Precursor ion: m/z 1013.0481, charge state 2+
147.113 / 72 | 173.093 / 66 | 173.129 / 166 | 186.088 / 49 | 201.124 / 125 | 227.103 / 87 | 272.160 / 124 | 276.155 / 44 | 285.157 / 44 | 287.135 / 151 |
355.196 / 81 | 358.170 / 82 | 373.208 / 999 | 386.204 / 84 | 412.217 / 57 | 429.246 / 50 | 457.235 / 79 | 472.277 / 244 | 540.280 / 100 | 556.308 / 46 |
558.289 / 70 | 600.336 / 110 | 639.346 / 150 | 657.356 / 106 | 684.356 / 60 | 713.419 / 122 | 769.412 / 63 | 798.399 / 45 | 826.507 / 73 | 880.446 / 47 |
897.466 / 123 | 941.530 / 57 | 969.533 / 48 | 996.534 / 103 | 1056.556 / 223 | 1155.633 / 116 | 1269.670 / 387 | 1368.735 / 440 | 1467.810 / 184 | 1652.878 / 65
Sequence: SIATGQVVNVDDILQVPEK
Estimated probability: 99%
Other possibilities: nothing close
Formula: C88H149N23O31; Precursor mass error: +1.3 ppm; Bonds covered: 16 of 18; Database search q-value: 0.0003; Order taken from the database: S1-I2, G5-Q6
Identified fragments: 147.113 is y1 +K, 276.155 is y2 +E, 472.277 is y4 +VP, 600.336 is y5 +Q, 713.419 is y6 +L, 826.507 is y7 +I, 941.530 is y8 +D, 1056.556 is y9 +D, 1155.633 is y10 +V, 1269.670 is y11 +N, 1368.735 is y12 +V, 1467.810 is y13 +V, 201.124 is b2 +SI, 272.160 is b3 +A, 373.208 is b4 +T, 558.289 is b6 +GQ, 657.356 is b7 +V, 969.533 is b10 +VNV, 1652.878 is b16, 355.196 is b4-H2O, 412.217 is b5-H2O, 540.280 is b6-H2O, 639.346 is b7-H2O, 173.129 is a2, 173.093 is int AT, 186.088 is int GQ, 227.103 is int PE, 285.157 is int GQV, 287.135 is int TGQ, 358.170 is int ATGQ, 386.204 is int TGQV

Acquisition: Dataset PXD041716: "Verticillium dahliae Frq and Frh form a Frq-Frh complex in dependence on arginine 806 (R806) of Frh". The sample derives from Verticillium dahliae JR2. Conditions of this sample: strain: JR2; material: mycelium; medium: simulated xylem medium; time: 2 days; extract: GFP pull-down eluate. Cleaved with trypsin. Recorded on Q Exactive HF. Processing: isotope clusters collapsed and converted to charge 1; other peaks left as measured.